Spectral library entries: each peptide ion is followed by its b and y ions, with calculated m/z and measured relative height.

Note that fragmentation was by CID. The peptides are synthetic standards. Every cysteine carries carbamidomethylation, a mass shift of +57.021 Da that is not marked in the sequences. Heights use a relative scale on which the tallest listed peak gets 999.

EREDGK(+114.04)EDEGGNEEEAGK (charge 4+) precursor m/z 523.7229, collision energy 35
pk 202.611 20 [y4++]
pk 204.134 140 [y2]
pk 267.132 20 [y5++]
pk 275.171 280 [y3]
pk 286.151 20 [b2]
pk 294.125 10 [b5++]
pk 331.653 60 [y6++]
pk 358.488 40 [b8+++]
pk 388.675 240 [y7++]
pk 401.502 40 [b9+++]
pk 404.214 719 [y4]
pk 415.194 240 [b3]
pk 417.185 70 [y8++]
pk 420.509 60 [b10+++]
pk 439.516 100 [b11+++]
pk 445.696 180 [y9++]
pk 477.531 350 [b12+++]
pk 479.715 210 [b7++]
pk 510.217 999 [y10++]
pk 530.221 60 [b4]
pk 533.257 709 [y5]
pk 537.228 130 [b8++]
pk 559.899 20 [y15+++]
pk 563.559 250 [b14+++]
pk 567.731 110 [y11++]
pk 587.242 40 [b5]
pk 601.750 559 [b9++]
pk 602.914 100 [y16+++]
pk 606.573 100 [b15+++]
pk 630.260 290 [b10++]
pk 632.252 180 [y12++]
pk 649.260 160 [b17+++]
pk 654.947 70 [y17+++]
pk 658.771 480 [b11++]
pk 662.299 280 [y6]
pk 715.793 519 [b12++]
pk 753.321 20 [y13++]
pk 776.342 20 [y7]
pk 780.314 320 [b13++]
pk 781.832 50 [y14++]
pk 844.835 80 [b14++]
pk 909.356 50 [b15++]

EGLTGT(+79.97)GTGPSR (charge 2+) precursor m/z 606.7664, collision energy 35
pk 175.119 30 [y1]
pk 187.071 80 [b2]
pk 262.151 30 [y2]
pk 300.155 110 [b3]
pk 359.204 120 [y3]
pk 401.203 140 [b4]
pk 406.669 30 [y8++]
pk 416.225 549 [y4]
pk 457.192 559 [y9++]
pk 458.225 70 [b5]
pk 513.734 250 [y10++]
pk 517.273 40 [y5]
pk 542.245 240 [y11++]
pk 574.294 190 [y6]
pk 639.239 10 [b6]
pk 696.260 40 [b7]
pk 755.308 280 [y7]
pk 797.308 50 [b8]
pk 812.330 999 [y8]
pk 854.329 40 [b9]
pk 913.378 490 [y9]
pk 951.382 30 [b10]
pk 1026.462 10 [y10]
pk 1038.414 40 [b11]
pk 1083.483 10 [y11]

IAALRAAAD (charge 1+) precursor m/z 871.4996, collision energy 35
pk 256.166 20 [b3]
pk 369.250 30 [b4]
pk 503.257 20 [y5]
pk 525.351 260 [b5]
pk 596.388 80 [b6]
pk 616.341 70 [y6]
pk 667.425 180 [b7]
pk 687.378 60 [y7]
pk 738.462 999 [b8]
pk 758.416 50 [y8]

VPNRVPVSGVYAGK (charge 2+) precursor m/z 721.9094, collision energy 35
pk 204.134 70 [y2]
pk 275.171 310 [y3]
pk 341.182 30 [y7++]
pk 381.735 50 [b7++]
pk 390.716 20 [y8++]
pk 425.251 50 [b8++]
pk 438.235 579 [y4]
pk 439.243 220 [y9++]
pk 453.761 190 [b9++]
pk 467.272 420 [b4]
pk 488.777 20 [y10++]
pk 503.296 250 [b10++]
pk 537.303 80 [y5]
pk 566.341 589 [b5]
pk 584.827 220 [b11++]
pk 594.325 190 [y6]
pk 620.346 200 [b12++]
pk 623.849 150 [y12++]
pk 648.857 160 [b13++]
pk 663.394 260 [b6]
pk 672.375 909 [y13++]
pk 681.357 440 [y7]
pk 762.462 420 [b7]
pk 780.425 40 [y8]
pk 849.494 160 [b8]
pk 877.478 849 [y9]
pk 906.516 220 [b9]
pk 976.546 210 [y10]
pk 1005.584 999 [b10]
pk 1132.647 40 [y11]
pk 1168.647 679 [b11]
pk 1239.684 729 [b12]
pk 1246.690 50 [y12]
pk 1296.706 330 [b13]
pk 1343.743 10 [y13]

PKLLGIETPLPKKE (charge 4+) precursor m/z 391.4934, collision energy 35
pk 148.060 38 [y1]
pk 226.155 166 [b2]
pk 251.155 243 [y4++]
pk 276.155 102 [y2]
pk 307.697 384 [y5++]
pk 311.718 154 [b6++]
pk 339.239 90 [b3]
pk 352.210 192 [y9+++]
pk 356.224 359 [y6++]
pk 371.217 38 [y10+++]
pk 376.239 128 [b7++]
pk 404.250 64 [y3]
pk 406.747 384 [y7++]
pk 408.911 26 [y11+++]
pk 426.763 512 [b8++]
pk 452.323 243 [b4]
pk 471.269 692 [y8++]
pk 472.638 269 [b13+++]
pk 475.289 205 [b9++]
pk 489.304 179 [y13+++]
pk 501.303 999 [y4]
pk 509.345 179 [b5]
pk 527.811 141 [y9++]
pk 531.832 51 [b10++]
pk 556.322 179 [y10++]
pk 612.864 26 [y11++]
pk 614.387 26 [y5]
pk 622.429 64 [b6]
pk 669.406 26 [y12++]
pk 711.440 154 [y6]
pk 751.471 26 [b7]
pk 812.488 13 [y7]
pk 852.519 26 [b8]